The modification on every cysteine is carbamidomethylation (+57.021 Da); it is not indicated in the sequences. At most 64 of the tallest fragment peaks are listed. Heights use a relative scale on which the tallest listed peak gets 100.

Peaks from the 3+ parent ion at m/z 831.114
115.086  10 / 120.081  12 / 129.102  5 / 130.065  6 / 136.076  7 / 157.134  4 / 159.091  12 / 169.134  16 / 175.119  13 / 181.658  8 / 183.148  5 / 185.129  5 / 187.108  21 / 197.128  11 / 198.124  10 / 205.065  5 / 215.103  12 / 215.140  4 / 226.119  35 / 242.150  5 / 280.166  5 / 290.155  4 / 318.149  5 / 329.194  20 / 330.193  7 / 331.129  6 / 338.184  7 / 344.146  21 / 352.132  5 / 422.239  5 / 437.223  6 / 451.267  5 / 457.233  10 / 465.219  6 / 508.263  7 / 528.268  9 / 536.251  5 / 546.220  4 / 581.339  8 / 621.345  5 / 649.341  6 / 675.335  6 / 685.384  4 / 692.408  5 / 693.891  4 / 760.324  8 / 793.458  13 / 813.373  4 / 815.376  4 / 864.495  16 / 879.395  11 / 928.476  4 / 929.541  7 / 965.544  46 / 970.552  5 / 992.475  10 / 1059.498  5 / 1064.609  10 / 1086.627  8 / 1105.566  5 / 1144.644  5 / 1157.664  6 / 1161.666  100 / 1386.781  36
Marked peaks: 175.119 (y1), 338.184 (y2), 451.267 (y3), 692.408 (y5), 793.458 (y6), 864.495 (y7), 965.544 (y8), 1064.609 (y9), 1161.666 (y10), 581.339 (y10++), 1386.781 (y12), 693.891 (y12++), 215.103 (b2), 344.146 (b3), 457.233 (b4), 528.268 (b5), 675.335 (b6), 879.395 (b8), 992.475 (b9), 1105.566 (b10), 1144.644 (y10-NH3), 685.384 (y12-NH3++), 928.476 (b9-CH4SO), 187.108 (a2), 157.134 (int(LA-CO)), 169.134 (int(PV-CO)), 185.129 (int(LA)), 197.128 (int(PV)), 198.124 (int(PQ-CO)), 205.065 (int(M(+15.99)G)), 226.119 (int(PQ)), 242.150 (int(QL)), 318.149 (int(M(+15.99)GL)), 352.132 (int(FM(+15.99)G)), 422.239 (int(PQPV)), 465.219 (int(FM(+15.99)GL)), 120.081 (immonium F), 136.076 (immonium Y)
Call: DVELAFM(+15.99)GLIPQPVTATQLLYR
Posterior probability: 0.99
Formula: C114H183N27O33S; Bond coverage: 17 of 21; Protein match: Probable inactive lipase Rv1592c (Rv1592c, P9WK89); Residues: 58-79; Taxon: Mycobacterium tuberculosis; Residues whose order the peaks leave open: D1-V2, M7-G8, P11-Q12, Q18-L19

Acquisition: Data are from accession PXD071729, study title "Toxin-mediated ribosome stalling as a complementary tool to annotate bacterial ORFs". The sample material stems from Mycobacterium tuberculosis H37Rv. The digestion used trypsin. The instrument in this experiment was Orbitrap Eclipse.